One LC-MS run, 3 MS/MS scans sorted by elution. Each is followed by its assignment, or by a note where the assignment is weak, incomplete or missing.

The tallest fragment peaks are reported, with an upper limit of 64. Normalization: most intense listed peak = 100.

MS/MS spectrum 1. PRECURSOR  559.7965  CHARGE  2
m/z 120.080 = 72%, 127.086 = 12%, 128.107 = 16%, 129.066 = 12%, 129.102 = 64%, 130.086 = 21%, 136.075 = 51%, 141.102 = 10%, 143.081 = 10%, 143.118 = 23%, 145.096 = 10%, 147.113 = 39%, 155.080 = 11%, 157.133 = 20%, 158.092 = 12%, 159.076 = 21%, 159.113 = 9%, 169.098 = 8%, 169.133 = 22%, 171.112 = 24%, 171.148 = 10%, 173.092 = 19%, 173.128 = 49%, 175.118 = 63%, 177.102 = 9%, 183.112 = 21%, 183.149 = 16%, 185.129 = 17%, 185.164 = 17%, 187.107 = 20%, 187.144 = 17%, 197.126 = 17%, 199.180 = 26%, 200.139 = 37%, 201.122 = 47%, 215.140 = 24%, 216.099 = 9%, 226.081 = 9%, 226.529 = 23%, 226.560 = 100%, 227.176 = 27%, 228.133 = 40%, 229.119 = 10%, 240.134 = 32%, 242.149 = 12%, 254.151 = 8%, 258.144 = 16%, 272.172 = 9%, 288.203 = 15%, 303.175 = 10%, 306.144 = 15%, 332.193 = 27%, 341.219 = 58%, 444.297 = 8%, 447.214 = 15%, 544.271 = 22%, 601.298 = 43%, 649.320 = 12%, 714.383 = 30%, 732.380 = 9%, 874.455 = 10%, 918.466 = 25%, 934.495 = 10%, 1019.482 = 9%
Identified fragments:
m/z 120.080: imm F
m/z 129.102: y1-H2O
m/z 130.086: y1-NH3
m/z 147.113: y1
m/z 173.128: a2
m/z 183.112: b2-H2O
m/z 187.107: y2-NH3
m/z 201.122: b2
m/z 240.134: b3-H2O
m/z 258.144: b3
m/z 306.144: TGF internal
m/z 332.193: y4
m/z 447.214: y5
m/z 544.271: y6
m/z 601.298: y7
m/z 714.383: y8
m/z 918.466: y10
Putative IDs:
  VTGFLGPN[Deamidated]GAGK 98%

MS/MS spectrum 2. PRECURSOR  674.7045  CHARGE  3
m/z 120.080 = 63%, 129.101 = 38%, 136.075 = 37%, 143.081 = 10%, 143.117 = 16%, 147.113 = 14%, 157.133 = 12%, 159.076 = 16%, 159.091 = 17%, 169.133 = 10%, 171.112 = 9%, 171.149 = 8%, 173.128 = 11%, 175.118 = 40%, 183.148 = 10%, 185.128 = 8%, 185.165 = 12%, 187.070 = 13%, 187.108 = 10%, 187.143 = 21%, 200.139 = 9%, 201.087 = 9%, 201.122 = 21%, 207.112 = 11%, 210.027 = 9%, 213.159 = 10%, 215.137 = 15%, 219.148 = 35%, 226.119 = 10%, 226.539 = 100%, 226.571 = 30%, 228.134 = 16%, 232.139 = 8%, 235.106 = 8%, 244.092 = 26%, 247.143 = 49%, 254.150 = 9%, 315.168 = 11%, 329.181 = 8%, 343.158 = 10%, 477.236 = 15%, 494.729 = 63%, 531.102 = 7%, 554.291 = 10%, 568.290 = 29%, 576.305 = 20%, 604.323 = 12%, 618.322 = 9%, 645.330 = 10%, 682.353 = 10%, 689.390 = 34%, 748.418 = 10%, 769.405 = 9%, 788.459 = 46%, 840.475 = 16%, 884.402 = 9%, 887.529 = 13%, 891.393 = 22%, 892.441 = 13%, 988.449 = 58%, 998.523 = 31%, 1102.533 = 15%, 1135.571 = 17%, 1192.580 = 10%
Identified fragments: nothing assigned
Putative IDs: no peptide assigned

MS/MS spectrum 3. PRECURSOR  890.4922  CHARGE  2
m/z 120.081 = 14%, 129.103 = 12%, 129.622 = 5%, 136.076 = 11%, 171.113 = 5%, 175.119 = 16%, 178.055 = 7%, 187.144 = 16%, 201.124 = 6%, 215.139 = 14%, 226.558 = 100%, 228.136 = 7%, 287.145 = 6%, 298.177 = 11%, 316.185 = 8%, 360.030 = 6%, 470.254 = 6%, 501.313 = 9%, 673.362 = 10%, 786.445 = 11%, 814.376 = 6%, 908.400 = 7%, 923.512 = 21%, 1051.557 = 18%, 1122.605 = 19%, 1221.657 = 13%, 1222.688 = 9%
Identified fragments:
m/z 171.113: VA internal
m/z 175.119: y1
m/z 187.144: a2
m/z 215.139: b2
m/z 228.136: NL internal
m/z 298.177: b3-H2O
m/z 316.185: b3
m/z 501.313: y4
m/z 673.362: y6
m/z 786.445: y7
m/z 923.512: y8
m/z 1051.557: y9
m/z 1122.605: y10
m/z 1221.657: y11
Putative IDs:
  TLTLEVAQHLGDNLVR via the M+1 peak 85%
  TLTLEVAQHLGENVVR via the M+1 peak 5%

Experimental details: Proteins were proteolysed with trypsin. Acquisition was done on Orbitrap Exploris 480.